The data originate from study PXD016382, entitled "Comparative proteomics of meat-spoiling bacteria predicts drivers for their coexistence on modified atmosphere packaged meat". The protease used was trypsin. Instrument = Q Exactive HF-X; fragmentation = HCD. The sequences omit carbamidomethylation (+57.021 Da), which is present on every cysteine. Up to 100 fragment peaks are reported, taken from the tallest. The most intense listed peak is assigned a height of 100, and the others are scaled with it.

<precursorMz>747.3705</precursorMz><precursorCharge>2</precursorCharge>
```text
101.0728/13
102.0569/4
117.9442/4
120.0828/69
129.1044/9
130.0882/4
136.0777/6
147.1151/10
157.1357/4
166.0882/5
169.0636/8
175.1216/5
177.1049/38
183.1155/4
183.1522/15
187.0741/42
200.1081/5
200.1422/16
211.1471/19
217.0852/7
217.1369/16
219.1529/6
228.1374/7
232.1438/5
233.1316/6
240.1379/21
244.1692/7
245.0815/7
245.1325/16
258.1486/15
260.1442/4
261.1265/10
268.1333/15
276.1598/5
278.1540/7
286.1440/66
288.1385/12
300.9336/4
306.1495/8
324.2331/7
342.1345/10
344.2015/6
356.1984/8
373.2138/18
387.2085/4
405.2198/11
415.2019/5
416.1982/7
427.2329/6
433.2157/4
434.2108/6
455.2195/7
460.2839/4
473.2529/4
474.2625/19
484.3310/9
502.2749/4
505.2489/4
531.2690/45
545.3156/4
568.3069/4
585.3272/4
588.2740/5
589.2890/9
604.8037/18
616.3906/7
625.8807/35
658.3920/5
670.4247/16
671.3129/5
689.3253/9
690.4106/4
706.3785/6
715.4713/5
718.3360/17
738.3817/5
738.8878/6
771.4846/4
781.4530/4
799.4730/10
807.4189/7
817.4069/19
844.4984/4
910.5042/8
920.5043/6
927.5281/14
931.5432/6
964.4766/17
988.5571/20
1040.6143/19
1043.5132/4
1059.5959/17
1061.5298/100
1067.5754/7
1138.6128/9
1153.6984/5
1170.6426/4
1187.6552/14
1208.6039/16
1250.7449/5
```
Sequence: EGVFPFVEDTPEK
Chance of being right: 99%
Also possible: n/a
Modifications: none; Chemical formula: C69H100N14O23; Theoretical neutral mass: 1492.7086 Da; Intensity explained: 51%; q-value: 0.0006
Peak labels: 102.0569 -> a1, 120.0828 -> immonium F, 129.1044 -> y1-H2O, 130.0882 -> y1-NH3, 147.1151 -> y1, 169.0636 -> b2-H2O, 187.0741 -> b2, 217.0852 -> int DT, 217.1369 -> int FP-CO, 245.1325 -> int FP, 258.1486 -> a3, 268.1333 -> b3-H2O, 276.1598 -> y2, 286.1440 -> b3, 344.2015 -> int VFP, 373.2138 -> y3, 405.2198 -> a4, 415.2019 -> b4-H2O, 433.2157 -> b4, 474.2625 -> y4, 531.2690 -> y9^2, 588.2740 -> int PFVED, 589.2890 -> y5, 604.8037 -> y10^2, 689.3253 -> int PFVEDT, 718.3360 -> y6, 817.4069 -> y7, 964.4766 -> y8, 1043.5132 -> y9-H2O, 1061.5298 -> y9, 1208.6039 -> y10
Further peaks fit a co-eluting peptide: DEPLLQEPLALEK [z=2] - 245.0815 -> b2, 342.1345 -> b3, 455.2195 -> b4, 460.2839 -> y4, 568.3069 -> b5, 670.4247 -> y6, 799.4730 -> y7, 927.5281 -> y8, 1040.6143 -> y9, 1153.6984 -> y10